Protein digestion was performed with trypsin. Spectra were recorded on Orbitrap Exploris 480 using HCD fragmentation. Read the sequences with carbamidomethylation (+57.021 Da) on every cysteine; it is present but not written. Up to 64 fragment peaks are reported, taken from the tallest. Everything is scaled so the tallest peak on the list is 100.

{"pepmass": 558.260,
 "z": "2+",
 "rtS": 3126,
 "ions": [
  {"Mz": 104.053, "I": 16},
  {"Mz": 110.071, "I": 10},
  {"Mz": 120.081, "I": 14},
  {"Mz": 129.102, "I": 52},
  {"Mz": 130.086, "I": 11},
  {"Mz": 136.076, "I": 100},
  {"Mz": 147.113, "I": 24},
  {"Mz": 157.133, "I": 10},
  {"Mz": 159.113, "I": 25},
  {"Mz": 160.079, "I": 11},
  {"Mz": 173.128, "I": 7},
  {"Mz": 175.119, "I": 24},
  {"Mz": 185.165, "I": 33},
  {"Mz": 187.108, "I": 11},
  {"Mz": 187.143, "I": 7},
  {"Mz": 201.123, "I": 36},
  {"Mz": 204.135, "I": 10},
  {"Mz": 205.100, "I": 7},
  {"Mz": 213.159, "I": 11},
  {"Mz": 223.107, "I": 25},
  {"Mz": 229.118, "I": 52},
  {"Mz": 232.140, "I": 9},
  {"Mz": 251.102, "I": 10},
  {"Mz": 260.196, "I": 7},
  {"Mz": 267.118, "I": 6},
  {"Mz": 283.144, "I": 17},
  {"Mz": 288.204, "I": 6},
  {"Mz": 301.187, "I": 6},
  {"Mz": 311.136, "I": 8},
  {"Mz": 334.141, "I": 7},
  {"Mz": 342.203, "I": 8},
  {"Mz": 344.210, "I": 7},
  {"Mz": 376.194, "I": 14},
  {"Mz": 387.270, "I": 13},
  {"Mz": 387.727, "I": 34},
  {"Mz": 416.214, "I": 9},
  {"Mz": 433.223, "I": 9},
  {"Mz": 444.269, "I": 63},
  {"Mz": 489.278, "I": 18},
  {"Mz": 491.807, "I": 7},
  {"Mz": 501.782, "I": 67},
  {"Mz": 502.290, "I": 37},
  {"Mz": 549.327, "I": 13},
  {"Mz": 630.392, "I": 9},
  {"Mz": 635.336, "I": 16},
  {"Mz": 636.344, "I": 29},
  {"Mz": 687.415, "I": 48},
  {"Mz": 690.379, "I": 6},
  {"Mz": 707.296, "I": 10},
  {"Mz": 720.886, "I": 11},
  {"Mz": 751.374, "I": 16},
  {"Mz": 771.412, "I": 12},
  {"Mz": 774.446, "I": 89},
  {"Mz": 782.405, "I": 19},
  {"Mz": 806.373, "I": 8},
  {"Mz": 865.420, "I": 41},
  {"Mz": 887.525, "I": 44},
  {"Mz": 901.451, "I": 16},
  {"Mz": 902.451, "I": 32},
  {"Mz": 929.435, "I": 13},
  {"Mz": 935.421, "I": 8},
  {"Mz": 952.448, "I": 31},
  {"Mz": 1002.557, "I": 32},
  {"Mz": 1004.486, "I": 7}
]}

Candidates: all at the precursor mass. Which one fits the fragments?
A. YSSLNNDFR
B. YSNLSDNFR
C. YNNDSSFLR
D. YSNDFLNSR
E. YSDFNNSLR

D, i.e. YSNDFLNSR.

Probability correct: 99%
What each peak is: 120.081 (F immonium), 136.076 (Y immonium), 175.119 (y1+), 223.107 (a2+), 251.102 (b2+), 376.194 (y3+), 489.278 (y4+), 636.344 (y5+), 751.374 (y6+), 865.420 (y7+), 935.421 (y8-NH3+), 952.448 (y8+)